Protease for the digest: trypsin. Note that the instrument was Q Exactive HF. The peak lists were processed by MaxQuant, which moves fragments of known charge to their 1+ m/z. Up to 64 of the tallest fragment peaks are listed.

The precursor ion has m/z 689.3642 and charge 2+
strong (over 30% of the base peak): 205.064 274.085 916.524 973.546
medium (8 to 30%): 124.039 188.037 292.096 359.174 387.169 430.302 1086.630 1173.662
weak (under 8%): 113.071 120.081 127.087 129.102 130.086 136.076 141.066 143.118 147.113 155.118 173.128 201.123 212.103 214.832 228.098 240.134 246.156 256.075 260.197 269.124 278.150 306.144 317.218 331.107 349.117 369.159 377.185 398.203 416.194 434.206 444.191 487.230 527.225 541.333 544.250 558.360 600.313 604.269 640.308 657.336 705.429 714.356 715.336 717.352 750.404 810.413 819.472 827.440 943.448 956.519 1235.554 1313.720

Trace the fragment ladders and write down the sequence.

The neutral mass of the precursor (m/z 689.3642, 2+) is 1376.714 Da.

Beginning at water plus a proton (19.018), read the y ions from the C-terminus:
y1 147.113: +128.095 = K
y2 260.197: +113.084 = L/I
y3 317.218: +57.021 = G
y4 430.302: +113.084 = L/I
y5 558.360: +128.058 = Q
y6 705.429: +147.069 = F
y7 819.472: +114.043 = N
y8 916.524: +97.052 = P
y9 973.546: +57.022 = G
y10 1086.630: +113.084 = L/I
y11 1173.662: +87.032 = S
Taking the last y ion from MH+ leaves 204.06 = possibly G + M(+15.99) (order not shown)

The b series goes from the N-terminus, and its starting value is a proton (1.007):
b2 205.064: +204.057 = possibly G + M(+15.99) (order not shown)
b3 292.096: +87.032 = S

Reading, N- to C-terminus: [204.057 Da]SLGPNFQLGLK (unresolved stretches are given as masses). I and L are not distinguished.

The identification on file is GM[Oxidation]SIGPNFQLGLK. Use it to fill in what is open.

204.057 = GM[Oxidation] (calculated 204.057)
The peptide's calculated mass is 1376.712 Da.

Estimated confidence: confident, 99%
Peak assignments:
immonium F: 120.081
y(1)-H2O: 129.102
y(1)-NH3: 130.086
b(2)-CH4SO: 141.066
y(1): 147.113
int. SI-CO: 173.128
int. SI: 201.123
b(2): 205.064
int. PN: 212.103
b(3)-CH4SO: 228.098
y(2): 260.197
int. GPN: 269.124
b(3)-H2O: 274.085
b(3): 292.096
y(3): 317.218
int. PNF: 359.174
b(4)-H2O: 387.169
b(5)-CH4SO: 398.203
int. GPNF: 416.194
y(4): 430.302
b(5)-H2O: 444.191
int. PNFQ: 487.230
y(5)-NH3: 541.333
y(5): 558.360
int. PNFQL: 600.313
int. PNFQLG: 657.336
y(6): 705.429
y(7): 819.472
y(8): 916.524
y(9)-NH3: 956.519
y(9): 973.546
y(10): 1086.630
y(11): 1173.662